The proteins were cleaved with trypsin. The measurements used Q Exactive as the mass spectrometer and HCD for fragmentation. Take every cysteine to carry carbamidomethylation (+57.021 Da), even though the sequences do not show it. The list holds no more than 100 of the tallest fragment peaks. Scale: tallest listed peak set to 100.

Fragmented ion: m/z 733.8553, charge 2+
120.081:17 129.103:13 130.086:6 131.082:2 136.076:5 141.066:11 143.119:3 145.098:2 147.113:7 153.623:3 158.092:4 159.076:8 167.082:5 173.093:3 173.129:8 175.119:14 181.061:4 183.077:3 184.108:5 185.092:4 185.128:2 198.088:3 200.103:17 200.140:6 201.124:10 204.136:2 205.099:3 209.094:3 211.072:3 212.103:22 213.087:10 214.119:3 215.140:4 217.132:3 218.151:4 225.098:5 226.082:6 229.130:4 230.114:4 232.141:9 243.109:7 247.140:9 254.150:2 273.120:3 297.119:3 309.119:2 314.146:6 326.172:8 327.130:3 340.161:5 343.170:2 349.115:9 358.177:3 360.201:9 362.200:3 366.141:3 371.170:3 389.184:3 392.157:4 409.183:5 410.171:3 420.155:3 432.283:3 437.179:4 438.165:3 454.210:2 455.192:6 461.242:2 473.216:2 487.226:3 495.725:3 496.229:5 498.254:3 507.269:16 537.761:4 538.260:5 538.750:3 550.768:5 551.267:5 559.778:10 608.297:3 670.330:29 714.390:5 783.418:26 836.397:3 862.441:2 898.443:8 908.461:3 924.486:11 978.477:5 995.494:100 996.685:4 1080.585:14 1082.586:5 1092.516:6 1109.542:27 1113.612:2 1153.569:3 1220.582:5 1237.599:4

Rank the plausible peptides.
GTAQNPDIYFQGR (99%)

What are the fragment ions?
m/z 120.081: immonium F
m/z 131.082: a2
m/z 136.076: immonium Y
m/z 141.066: b2-18
m/z 145.098: internal TA-28
m/z 158.092: y1-17
m/z 159.076: b2
m/z 173.093: internal TA
m/z 175.119: y1
m/z 185.092: internal PD-28
m/z 200.103: internal AQ
m/z 212.103: b3-18
m/z 213.087: internal PD
m/z 230.114: b3
m/z 232.141: y2
m/z 243.109: internal QN
m/z 314.146: internal AQN
m/z 326.172: internal PDI
m/z 327.130: internal NPD
m/z 340.161: b4-18
m/z 343.170: y3-17
m/z 358.177: b4
m/z 360.201: y3
m/z 454.210: b5-18
m/z 455.192: b5-17
m/z 498.254: y8^2+
m/z 507.269: y4
m/z 670.330: y5
m/z 783.418: y6
m/z 898.443: y7
m/z 978.477: y8-17
m/z 995.494: y8
m/z 1092.516: y9-17
m/z 1109.542: y9
m/z 1220.582: y10-17
m/z 1237.599: y10